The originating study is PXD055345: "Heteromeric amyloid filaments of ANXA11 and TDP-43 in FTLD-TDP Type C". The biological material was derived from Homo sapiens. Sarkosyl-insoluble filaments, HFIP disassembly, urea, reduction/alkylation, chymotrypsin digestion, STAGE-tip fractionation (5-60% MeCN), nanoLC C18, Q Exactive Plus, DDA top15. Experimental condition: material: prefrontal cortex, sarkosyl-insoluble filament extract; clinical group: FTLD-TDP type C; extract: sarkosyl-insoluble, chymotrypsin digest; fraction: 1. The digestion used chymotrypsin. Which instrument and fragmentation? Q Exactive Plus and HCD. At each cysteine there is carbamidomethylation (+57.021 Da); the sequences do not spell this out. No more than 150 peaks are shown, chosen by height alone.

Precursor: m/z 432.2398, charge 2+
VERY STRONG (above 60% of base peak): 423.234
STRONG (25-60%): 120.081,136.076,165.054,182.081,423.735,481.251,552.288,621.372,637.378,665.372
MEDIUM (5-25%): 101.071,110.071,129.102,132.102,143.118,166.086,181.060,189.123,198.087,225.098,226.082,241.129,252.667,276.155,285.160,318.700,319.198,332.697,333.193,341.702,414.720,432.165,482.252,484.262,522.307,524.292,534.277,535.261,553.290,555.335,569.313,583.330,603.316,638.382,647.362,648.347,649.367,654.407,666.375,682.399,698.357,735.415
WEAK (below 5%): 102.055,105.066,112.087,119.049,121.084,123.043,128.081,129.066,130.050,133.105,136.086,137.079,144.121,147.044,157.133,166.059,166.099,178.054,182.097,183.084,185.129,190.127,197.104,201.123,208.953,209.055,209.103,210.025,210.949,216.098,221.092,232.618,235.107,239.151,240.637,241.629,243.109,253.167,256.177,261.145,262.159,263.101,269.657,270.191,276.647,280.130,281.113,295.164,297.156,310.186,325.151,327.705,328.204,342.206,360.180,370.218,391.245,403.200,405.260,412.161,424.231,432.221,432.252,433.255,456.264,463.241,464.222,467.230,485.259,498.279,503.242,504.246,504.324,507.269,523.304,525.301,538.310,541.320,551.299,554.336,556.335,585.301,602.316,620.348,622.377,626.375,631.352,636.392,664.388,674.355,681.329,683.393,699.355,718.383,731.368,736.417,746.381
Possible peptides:
1) QNVRALY: 99%
PTMs: none; Chemical formula: C38H62N12O11; Monoisotopic mass: 862.4661 Da; Mass error: -1.2 ppm; Intensity explained: 53%; Bonds covered: 6 of 6; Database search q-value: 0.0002; Source protein: Large ribosomal subunit protein uL1 (RPL10A, P62906); Species: Homo sapiens; Stretches of unproven order: none
Peak annotations:
- 101.071: a1
- 112.087: imm R-NH3
- 136.076: imm Y
- 137.079: imm Y 13C
- 157.133: AL-CO internal
- 182.081: y1
- 183.084: y1 13C
- 185.129: AL internal
- 225.098: b2-H2O
- 226.082: b2-NH3
- 240.637: b4-H2O++
- 241.129: b4-NH3++
- 241.629: b4-NH3++ 13C
- 243.109: b2
- 256.177: VR internal
- 276.155: b5-H2O++
- 276.647: b5-NH3++
- 285.160: b5++
- 295.164: y2
- 325.151: b3-NH3
- 332.697: b6-H2O++
- 333.193: b6-NH3++
- 341.702: b6++
- 342.206: b6++ 13C
- 370.218: NVR internal
- 423.234: precursor-H2O++
- 423.735: precursor-H2O++ 13C
- 481.251: b4-NH3
- 482.252: b4-NH3 13C
- 498.279: b4
- 522.307: y4
- 541.320: a5
- 551.299: b5-H2O
- 552.288: b5-NH3
- 553.290: b5-NH3 13C
- 569.313: b5
- 621.372: y5
- 622.377: y5 13C
- 654.407: a6
- 664.388: b6-H2O
- 665.372: b6-NH3
- 666.375: b6-NH3 13C
- 682.399: b6
- 718.383: y6-NH3
- 735.415: y6
- 736.417: y6 13C